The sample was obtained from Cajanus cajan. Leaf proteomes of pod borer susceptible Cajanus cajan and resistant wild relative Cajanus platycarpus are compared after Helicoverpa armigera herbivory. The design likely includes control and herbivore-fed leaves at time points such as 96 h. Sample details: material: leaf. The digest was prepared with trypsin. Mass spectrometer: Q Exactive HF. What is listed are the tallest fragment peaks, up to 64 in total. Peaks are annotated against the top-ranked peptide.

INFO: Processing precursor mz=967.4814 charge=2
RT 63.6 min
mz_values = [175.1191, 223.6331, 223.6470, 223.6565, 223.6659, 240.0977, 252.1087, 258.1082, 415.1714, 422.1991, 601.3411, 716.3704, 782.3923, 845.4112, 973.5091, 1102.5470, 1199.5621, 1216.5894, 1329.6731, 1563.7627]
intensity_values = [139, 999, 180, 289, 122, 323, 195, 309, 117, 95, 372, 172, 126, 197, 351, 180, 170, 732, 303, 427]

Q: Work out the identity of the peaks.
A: 175.1191 -> y1; 240.0977 -> b2-H2O; 258.1082 -> b2; 601.3411 -> y5; 716.3704 -> y6; 782.3923 -> y13++; 845.4112 -> y7; 973.5091 -> y8; 1102.5470 -> y9; 1199.5621 -> y10-NH3; 1216.5894 -> y10; 1329.6731 -> y11; 1563.7627 -> y13

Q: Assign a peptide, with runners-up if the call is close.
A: EQLSFLNEKEDINQAR
Chance of being right: 0.99

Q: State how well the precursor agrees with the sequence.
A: We calculate m/z 967.4843, so the error is -3.0 ppm.

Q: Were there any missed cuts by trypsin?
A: Missed after K9; count 1.

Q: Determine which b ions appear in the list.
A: b2.

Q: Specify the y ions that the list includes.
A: y1, y5, y6, y7, y8, y9, y10, y11 and y13.